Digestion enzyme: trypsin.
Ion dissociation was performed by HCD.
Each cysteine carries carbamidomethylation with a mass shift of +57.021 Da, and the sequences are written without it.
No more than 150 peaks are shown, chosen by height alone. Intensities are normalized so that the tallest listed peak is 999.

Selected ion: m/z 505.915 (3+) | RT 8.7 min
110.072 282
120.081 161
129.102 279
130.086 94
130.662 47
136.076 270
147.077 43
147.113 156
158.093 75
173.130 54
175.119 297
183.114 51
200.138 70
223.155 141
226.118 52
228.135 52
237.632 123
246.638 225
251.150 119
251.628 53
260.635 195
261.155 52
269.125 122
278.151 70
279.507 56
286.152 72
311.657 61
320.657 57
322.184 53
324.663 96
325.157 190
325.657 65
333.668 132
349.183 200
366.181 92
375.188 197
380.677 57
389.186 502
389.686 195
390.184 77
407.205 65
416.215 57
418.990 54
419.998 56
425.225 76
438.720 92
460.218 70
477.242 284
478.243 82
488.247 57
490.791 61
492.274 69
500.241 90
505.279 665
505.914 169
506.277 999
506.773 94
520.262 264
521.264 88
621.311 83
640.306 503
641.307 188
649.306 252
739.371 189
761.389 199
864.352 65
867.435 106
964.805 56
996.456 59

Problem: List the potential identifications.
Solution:
- ERPHEQVYQSSR, 99%

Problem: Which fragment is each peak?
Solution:
110.072 immonium H
136.076 immonium Y
158.093 y1-NH3
175.119 y1
200.138 int(QV-CO)
228.135 int(QV)
251.628 b4-H2O²⁺
260.635 b4²⁺
269.125 b2-NH3
286.152 b2
320.657 y5²⁺
325.157 b5²⁺
325.657 b5²⁺ 13C
349.183 y3
366.181 b3-NH3
380.677 b6-NH3²⁺
389.186 b6²⁺
389.686 b6²⁺ 13C
390.184 b6²⁺ 13C2
438.720 b7²⁺
460.218 y4-NH3
477.242 y4
478.243 y4 13C
500.241 precursor-NH3³⁺
505.914 precursor³⁺
520.262 b4
521.264 b4 13C
621.311 a5
640.306 y5
641.307 y5 13C
649.306 b5
739.371 y6
867.435 y7

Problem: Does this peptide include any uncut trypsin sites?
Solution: No, none.

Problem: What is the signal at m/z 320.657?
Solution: For m/z 320.657, the assignment is y5²⁺: the last 5 residues (YQSSR), charge 2+.

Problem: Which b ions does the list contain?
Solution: b2, b4, b5, b6 and b7.